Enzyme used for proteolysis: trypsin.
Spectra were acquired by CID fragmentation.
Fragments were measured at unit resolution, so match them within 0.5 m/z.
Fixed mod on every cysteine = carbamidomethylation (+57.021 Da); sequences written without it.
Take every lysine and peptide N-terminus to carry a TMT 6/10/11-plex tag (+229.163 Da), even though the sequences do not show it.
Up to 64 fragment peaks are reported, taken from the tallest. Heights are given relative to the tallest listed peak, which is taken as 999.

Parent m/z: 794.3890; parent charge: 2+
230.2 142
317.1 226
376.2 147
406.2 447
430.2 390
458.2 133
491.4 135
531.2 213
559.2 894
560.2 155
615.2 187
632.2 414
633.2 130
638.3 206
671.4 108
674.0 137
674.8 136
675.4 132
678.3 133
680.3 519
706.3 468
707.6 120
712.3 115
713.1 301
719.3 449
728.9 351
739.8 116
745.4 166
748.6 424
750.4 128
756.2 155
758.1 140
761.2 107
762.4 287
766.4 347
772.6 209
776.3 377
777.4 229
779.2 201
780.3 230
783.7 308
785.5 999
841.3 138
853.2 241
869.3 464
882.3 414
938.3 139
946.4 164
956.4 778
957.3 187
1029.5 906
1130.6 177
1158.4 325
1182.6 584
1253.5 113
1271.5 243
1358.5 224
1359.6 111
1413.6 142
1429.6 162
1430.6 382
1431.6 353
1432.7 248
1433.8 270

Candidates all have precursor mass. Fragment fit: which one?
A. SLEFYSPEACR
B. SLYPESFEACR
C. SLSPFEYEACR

SLEFYSPEACR (A). The counts of b and y ions that match are 16 for A, 8 for B and 9 for C.

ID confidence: 0.99
Fragment ions: y3 (406.2) | y5 (632.2) | y6 (719.3) | y7 (882.3) | y8 (1029.5) | y9 (1158.4) | y10 (1271.5) | b1 (317.1) | b2 (430.2) | b3 (559.2) | b4 (706.3) | b5 (869.3) | b6 (956.4) | b8 (1182.6) | b9 (1253.5) | b10 (1413.6) | y5-NH3 (615.2) | a3 (531.2) | a4 (678.3) | precursor-H2O++ (785.5) | b3 iso1 (560.2) | y5 iso1 (633.2) | b6 iso1 (957.3)